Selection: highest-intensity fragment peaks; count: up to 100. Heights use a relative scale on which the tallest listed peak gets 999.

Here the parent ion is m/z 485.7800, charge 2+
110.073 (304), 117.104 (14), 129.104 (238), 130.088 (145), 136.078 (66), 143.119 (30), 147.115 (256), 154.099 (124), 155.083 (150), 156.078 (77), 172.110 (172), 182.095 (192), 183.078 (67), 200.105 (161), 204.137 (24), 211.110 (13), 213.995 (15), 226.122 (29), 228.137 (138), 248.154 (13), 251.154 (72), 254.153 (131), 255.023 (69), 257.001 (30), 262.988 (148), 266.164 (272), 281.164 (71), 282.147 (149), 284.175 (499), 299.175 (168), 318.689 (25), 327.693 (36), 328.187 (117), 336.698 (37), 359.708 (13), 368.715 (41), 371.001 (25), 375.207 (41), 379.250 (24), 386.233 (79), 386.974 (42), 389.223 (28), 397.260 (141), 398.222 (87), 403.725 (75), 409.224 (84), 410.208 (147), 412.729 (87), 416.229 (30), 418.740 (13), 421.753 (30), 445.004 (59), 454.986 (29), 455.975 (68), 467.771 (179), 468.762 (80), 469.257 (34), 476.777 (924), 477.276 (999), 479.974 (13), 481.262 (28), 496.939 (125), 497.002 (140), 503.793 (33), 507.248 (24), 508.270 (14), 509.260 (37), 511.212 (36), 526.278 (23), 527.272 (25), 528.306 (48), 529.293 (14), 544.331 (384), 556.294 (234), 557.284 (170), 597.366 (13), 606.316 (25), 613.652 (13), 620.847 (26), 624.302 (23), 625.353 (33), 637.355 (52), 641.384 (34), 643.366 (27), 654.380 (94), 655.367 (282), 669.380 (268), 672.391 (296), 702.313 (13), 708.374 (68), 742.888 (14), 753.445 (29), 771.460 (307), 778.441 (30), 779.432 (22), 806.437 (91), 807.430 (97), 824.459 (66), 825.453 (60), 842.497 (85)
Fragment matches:
- y_1 +K, 147.115
- y_2 +H, 284.175
- y_3 +I, 397.260
- y_4 +F, 544.331
- y_5 +Q, 672.391
- y_5(2+), 336.698
- y_6 +V, 771.460
- y_6(2+), 386.233
- y_7 +A, 842.497
- y_7(2+), 421.753
- b_2 +QA, 200.105
- b_3 +V, 299.175
- b_7(2+), 412.729
- y_1-H2O, 129.104
- y_1-NH3, 130.088
- y_2-H2O, 266.164
- y_3-H2O, 379.250
- y_5-NH3, 655.367
- y_5-NH3(2+), 328.187
- b_2-H2O, 182.095
- b_2-NH3, 183.078
- b_3-H2O, 281.164
- b_3-NH3, 282.147
- b_4-H2O, 409.224
- b_4-NH3, 410.208
- b_5-H2O, 556.294
- b_5-NH3, 557.284
- b_6-H2O, 669.380
- b_7-H2O, 806.437
- b_7-NH3, 807.430
- b_7-H2O(2+), 403.725
- a_2, 172.110
- precursor-H2O(2+), 476.777
- VQ internal, 228.137
- IH internal, 251.154
- VQF internal, 375.207
- QFI internal, 389.223
- FIH internal, 398.222
- immonium H, 110.073
- precursor-H2O(2+) M+1, 477.276
Call: QAVQFIHK [high]
Modified residues: none
Formula: C45H71N13O11
Calculated mass: 969.5396 Da
Precursor error: +6.0 ppm
Intensity explained: 74%
Bond coverage: 7 of 7
Source protein: Nuclear receptor-interacting protein 3 (NRIP3, Q9NQ35)
Protein's organism: Homo sapiens
Neutral mass: 969.545 Da
Residues whose order the peaks leave open: none

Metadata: Derived from Homo sapiens. Digestion of the proteins employed trypsin. Fragmented using HCD.